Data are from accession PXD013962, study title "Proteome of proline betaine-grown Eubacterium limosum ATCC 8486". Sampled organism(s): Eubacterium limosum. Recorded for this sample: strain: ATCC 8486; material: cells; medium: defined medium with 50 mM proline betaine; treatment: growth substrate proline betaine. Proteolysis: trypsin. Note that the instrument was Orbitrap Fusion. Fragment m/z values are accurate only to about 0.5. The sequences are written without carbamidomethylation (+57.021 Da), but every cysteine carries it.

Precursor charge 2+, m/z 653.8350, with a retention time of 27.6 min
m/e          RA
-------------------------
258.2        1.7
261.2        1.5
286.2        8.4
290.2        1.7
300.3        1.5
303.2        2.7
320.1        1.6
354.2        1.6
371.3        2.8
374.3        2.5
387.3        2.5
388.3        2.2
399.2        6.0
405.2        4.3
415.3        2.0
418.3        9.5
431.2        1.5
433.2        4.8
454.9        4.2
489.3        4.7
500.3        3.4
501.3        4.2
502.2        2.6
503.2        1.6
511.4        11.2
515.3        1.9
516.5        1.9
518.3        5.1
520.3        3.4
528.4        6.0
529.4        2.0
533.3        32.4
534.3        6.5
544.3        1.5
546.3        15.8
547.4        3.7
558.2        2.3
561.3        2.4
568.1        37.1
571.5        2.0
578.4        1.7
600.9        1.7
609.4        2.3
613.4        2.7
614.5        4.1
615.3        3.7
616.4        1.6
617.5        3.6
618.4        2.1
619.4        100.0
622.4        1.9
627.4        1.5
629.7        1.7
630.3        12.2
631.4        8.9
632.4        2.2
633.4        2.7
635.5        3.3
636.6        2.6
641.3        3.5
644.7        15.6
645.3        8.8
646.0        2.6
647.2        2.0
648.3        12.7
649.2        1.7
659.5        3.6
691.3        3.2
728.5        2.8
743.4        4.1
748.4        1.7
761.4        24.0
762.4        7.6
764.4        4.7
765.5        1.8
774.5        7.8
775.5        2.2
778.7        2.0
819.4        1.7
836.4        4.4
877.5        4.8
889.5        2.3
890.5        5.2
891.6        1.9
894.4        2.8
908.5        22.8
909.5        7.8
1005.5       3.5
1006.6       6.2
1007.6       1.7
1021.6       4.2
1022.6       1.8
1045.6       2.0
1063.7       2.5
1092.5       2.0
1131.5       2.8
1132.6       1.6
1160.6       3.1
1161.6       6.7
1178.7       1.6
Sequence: GDILFIN[+0.9840]DRDK
Certainty: 99%
Mods: deamidation on N7; Molecular formula: C57H91N15O20; Cleavages seen: 8 of 10; Neutral mass: 1305.655 Da
Peak identities:
b3+	286.2
a4+	371.3
b4+	399.2
y3+	418.3
y8++	511.4
a5+	518.3
b5-H2O+	528.4
b5-H2O+ isotope	529.4
y4+	533.3
y4+ isotope	534.3
b5+	546.3
b5+ isotope	547.4
y9++	568.1
y5-H2O+	630.3
b6-H2O+	641.3
precursor-H2O++	644.7
y5+	648.3
y5+ isotope	649.2
b6+	659.5
y6-H2O+	743.4
y6+	761.4
y6+ isotope	762.4
b7+	774.5
b7+ isotope	775.5
b8+	889.5
y7-H2O+	890.5
y7-H2O+ isotope	891.6
y7+	908.5
y7+ isotope	909.5
y8+	1021.6
y8+ isotope	1022.6
b10+	1160.6